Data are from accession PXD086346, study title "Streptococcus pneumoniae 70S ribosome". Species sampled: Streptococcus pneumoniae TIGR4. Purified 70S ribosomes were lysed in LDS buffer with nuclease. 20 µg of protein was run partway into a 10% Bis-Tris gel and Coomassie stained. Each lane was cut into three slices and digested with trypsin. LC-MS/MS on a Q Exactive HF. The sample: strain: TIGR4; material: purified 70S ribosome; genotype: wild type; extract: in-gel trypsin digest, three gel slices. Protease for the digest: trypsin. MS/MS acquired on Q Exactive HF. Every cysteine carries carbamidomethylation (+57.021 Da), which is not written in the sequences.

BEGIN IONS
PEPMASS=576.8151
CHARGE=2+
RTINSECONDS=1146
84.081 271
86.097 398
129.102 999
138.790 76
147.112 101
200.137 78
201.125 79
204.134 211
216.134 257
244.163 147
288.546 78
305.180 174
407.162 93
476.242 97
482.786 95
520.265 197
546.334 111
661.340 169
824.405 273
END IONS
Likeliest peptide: ISKYDQLTGK (prob. 0.99)
Mods: none | Bond coverage: 8 of 9 | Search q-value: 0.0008 | From protein: Amino acid ABC transporter, amino acid-binding protein/permease protein (SP_1241, A0A0H2UQ91) | Protein positions: 122-131 | Organism: Streptococcus pneumoniae | Order taken from the database: Q6-L7
Ion assignments: 84.08 immonium K-NH3, 86.10 immonium L/I, 129.10 y1-H2O, 147.11 y1, 201.13 b2, 204.13 y2, 216.13 internal SK, 305.18 y3, 520.27 y9++, 546.33 y5, 661.34 y6, 824.41 y7